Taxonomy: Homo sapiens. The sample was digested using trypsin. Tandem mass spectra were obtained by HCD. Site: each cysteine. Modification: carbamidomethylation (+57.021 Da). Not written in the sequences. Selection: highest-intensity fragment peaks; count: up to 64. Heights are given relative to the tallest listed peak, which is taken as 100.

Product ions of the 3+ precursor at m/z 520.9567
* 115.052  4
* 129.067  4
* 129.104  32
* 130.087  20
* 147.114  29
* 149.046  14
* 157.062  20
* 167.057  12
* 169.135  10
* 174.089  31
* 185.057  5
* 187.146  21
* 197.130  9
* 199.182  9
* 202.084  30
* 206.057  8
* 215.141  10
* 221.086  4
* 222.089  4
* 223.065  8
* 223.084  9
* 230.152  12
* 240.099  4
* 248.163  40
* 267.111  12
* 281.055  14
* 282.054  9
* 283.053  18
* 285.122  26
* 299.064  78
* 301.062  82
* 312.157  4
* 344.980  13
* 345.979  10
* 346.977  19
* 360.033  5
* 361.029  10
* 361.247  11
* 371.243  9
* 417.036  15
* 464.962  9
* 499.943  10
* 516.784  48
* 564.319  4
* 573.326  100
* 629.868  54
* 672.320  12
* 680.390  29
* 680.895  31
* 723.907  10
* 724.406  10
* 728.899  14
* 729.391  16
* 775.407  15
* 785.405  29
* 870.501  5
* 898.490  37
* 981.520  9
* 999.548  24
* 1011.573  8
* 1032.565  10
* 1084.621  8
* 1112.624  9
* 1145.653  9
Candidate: NSTILTRPGMEITK (0.99)
Modifications: none; Molecular formula: C66H117N19O22S; Backbone bonds with an ion: 9 of 13; Stretches of unproven order: T6-R7, P8-E11
Peak labels: 573.326 = y(10)++, 629.868 = y(11)++, 516.784 = y(9)++, 248.163 = y(2), 129.104 = y(1)-H2O, 680.895 = y(12)++ 13C, 174.089 = a(2), 202.084 = b(2), 147.114 = y(1), 680.390 = y(12)++, 285.122 = b(3)-H2O, 187.146 = int. TI-CO, 130.087 = y(1)-NH3, 775.407 = y(7), 230.152 = y(2)-H2O, 361.247 = y(3), 215.141 = int. TI, 724.406 = y(13)++ 13C, 723.907 = y(13)++, 1032.565 = y(9), 197.130 = int. TI-H2O, 371.243 = int. LTR, 1145.653 = y(10), 185.057 = b(2)-NH3, 564.319 = y(10)-H2O++